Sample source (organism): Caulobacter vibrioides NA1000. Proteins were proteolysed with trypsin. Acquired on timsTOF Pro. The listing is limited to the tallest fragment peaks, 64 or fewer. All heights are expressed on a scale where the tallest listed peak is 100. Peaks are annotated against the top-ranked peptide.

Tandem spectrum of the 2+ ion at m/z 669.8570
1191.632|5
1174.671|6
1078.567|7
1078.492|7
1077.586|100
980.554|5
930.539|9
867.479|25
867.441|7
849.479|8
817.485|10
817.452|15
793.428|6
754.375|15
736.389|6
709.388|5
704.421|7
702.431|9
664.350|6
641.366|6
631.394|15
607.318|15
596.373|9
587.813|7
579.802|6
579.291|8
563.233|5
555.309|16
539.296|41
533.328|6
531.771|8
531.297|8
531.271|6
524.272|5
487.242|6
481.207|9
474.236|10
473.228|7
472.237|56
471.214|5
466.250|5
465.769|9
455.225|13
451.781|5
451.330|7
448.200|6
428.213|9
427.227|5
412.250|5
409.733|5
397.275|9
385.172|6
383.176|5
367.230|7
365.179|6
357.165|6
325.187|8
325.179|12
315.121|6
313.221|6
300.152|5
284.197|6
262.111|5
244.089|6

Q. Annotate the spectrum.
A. 754.375 y7, 867.441 y8, 980.554 y9, 1077.586 y10, 539.296 y10^2+, 793.428 b7, 1078.567 b10, 1191.632 b11, 455.225 b4-17, 531.271 b10-17^2+, 587.813 b11-17^2+, 300.152 internal ADL, 531.771 b10-17^2+ 13C

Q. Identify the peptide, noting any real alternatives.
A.
#1 FNPLIAHVADLE	confident, 99%

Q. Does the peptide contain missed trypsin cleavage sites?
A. None were missed.

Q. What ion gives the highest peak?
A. The signal at m/z 1077.586 corresponds to y10, namely the last 10 residues (PLIAHVADLE), charge 1+.

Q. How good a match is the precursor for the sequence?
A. The mass error is +1.1 ppm, as the calculated m/z is 669.8563.